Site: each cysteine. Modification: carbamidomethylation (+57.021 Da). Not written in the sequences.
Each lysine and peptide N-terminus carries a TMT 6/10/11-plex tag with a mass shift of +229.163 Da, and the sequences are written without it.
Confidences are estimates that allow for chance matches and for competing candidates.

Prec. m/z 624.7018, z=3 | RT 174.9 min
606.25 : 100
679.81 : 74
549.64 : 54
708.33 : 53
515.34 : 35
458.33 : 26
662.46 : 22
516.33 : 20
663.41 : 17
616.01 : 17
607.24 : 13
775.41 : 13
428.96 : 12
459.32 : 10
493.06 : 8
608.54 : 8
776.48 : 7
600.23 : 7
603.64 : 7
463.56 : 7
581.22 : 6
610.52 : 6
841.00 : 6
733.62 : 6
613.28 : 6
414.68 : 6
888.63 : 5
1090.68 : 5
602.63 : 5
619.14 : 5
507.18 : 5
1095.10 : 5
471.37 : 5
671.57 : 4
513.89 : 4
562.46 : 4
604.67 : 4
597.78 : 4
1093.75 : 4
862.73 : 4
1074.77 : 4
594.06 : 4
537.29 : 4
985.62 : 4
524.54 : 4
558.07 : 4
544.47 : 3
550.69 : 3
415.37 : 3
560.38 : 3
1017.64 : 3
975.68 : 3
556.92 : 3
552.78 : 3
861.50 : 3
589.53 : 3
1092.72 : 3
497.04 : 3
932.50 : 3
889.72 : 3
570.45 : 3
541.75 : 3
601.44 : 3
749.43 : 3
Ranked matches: {"GGLLTNAQLLFGPSVR": 0.99}
Chemical formula: C82[13C]4H143N22[15N]O23; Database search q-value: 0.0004; From protein: Small ribosomal subunit protein uS2m (Mrps2, Q924T2); Measured neutral mass: 1871.084 Da
Interpreted peaks:
m/z 458.33: y(4)+
m/z 515.34: y(5)+
m/z 662.46: y(6)+
m/z 775.41: y(7)+
m/z 888.63: y(8)+
m/z 544.47: y(10)++
m/z 570.45: b(4)+
m/z 671.57: b(5)+
m/z 428.96: b(7)++
m/z 493.06: b(8)++
m/z 549.64: b(9)++
m/z 606.25: b(10)++
m/z 679.81: b(11)++
m/z 708.33: y(13)++ or b(12)++
m/z 459.32: y(4)+ M+1
m/z 776.48: y(7)+ M+1
m/z 889.72: y(8)+ M+1

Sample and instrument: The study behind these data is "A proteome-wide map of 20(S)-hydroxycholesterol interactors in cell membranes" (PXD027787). The sample originates from Mus musculus. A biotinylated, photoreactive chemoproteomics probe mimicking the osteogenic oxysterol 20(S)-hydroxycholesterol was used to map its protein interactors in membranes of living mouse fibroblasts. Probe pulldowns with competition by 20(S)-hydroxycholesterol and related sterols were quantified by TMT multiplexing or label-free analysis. Biotinylated probe pulldowns from NIH3T3 cell lysates; on-bead reduction, alkylation and trypsin digestion; C18 stage-tip desalting; TMT6/TMT10 labelling or label-free; Orbitrap Eclipse with real-time search and Q Exactive HF. Sample details: strain: NIH3T3; material: cell lysate; extract: biotinylated 20(S)-hydroxycholesterol probe pulldown; method: TMT10plex labelling, real-time search. Digest: trypsin. Ions fragmented via CID. Fragments were measured at unit resolution, so match them within 0.5 m/z.